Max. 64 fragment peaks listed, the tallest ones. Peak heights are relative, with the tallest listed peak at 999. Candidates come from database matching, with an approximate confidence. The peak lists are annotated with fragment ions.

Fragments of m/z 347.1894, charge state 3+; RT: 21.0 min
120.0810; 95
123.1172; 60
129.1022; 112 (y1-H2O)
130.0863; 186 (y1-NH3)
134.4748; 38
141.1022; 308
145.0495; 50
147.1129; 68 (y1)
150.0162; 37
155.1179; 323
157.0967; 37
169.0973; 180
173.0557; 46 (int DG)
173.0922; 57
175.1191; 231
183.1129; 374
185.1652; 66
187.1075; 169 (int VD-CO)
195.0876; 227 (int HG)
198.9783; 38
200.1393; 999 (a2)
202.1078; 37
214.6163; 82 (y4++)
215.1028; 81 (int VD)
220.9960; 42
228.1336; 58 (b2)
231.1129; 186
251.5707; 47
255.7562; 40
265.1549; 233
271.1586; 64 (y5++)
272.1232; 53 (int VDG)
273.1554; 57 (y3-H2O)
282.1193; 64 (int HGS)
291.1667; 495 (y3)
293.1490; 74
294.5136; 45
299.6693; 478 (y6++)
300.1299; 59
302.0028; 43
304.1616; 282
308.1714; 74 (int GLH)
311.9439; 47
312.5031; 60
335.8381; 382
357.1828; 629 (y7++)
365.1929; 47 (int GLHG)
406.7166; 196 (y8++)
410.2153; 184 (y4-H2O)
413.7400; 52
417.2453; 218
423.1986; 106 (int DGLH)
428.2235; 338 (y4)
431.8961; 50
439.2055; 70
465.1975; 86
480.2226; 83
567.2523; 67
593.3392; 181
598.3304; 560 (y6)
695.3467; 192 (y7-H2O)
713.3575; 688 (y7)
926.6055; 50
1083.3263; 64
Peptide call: NIVDGLHGSK
P(correct): 99%
Precursor mass error: +0.5 ppm; Intensity explained: 59%; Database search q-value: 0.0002; Protein's organism: Candidatus Thiodictyon; Precursor neutral mass: 1038.546 Da; Order taken from the database: N1-I2, G8-S9

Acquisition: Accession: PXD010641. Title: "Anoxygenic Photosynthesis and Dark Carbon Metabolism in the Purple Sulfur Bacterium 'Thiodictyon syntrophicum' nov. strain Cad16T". Sampled organism(s): Candidatus Thiodictyon syntrophicum str. Cad16. Experimental condition: strain: Cad16T; genome: GCA_002813775.1; material: cells from in situ dialysis bag culture; medium: autotrophic Pfennig's medium II; setting: Lake Cadagno chemocline, in situ. The proteins had been digested by trypsin. Instrument: Q Exactive, HCD.